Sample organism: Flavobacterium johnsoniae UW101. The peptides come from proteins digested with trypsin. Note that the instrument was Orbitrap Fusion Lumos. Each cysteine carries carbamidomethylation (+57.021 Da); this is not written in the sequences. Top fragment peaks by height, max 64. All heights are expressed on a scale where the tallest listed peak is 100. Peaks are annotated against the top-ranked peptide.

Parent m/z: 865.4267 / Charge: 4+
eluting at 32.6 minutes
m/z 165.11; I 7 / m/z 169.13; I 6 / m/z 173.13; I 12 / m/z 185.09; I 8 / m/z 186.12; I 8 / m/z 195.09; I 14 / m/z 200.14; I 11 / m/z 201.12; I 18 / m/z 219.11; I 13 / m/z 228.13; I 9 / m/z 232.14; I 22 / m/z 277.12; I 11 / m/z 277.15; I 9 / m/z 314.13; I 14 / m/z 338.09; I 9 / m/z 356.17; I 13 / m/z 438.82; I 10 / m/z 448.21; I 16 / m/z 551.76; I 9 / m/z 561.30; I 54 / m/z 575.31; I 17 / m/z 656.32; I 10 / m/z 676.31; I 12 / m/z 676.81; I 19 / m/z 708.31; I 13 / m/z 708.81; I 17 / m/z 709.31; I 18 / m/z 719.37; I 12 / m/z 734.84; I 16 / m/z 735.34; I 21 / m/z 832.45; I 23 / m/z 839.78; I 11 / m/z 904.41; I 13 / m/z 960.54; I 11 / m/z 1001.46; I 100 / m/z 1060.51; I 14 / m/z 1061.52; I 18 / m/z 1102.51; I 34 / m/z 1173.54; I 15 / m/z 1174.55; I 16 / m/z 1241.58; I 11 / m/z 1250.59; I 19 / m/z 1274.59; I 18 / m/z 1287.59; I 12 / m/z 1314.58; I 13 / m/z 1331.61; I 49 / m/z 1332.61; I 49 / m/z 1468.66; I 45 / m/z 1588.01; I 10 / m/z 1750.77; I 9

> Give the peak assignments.
m/z 232.14: y2+ +GR
m/z 448.21: y4+ +SE
m/z 561.30: y5+ +L
m/z 904.41: y8+ +NND
m/z 1001.46: y9+ +P
m/z 1102.51: y10+ +T
m/z 551.76: y10++
m/z 1173.54: y11+ +A
m/z 1274.59: y12+ +T
m/z 1331.61: y13+ +G
m/z 1468.66: y14+ +H
m/z 734.84: y14++
m/z 200.14: b2+ +KA
m/z 575.31: b5+ +FEV
m/z 719.37: b7+ +SG
m/z 832.45: b8+ +L
m/z 960.54: b9+ +K
m/z 1314.58: y13-NH3+
m/z 1241.58: y23-NH3++
m/z 173.13: internal LS-CO
m/z 185.09: internal PS
m/z 195.09: internal HG
m/z 201.12: internal LS
m/z 219.11: internal AF
m/z 228.13: internal IN
m/z 277.12: internal FE
m/z 277.15: internal YI
m/z 314.13: internal PSE
m/z 735.34: y14++ isotope
m/z 1174.55: y11+ isotope
m/z 1332.61: y13+ isotope

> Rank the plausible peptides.
KAFEVSGLKPSEIDYINVHGTATPNNDLSEGR [0.99]

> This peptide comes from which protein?
Beta-ketoacyl synthase (Fjoh_1088, A5FKZ8), residues 275 to 306.

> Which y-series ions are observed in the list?
y2, y4, y5, y8, y9, y10, y11, y12, y13 and y14.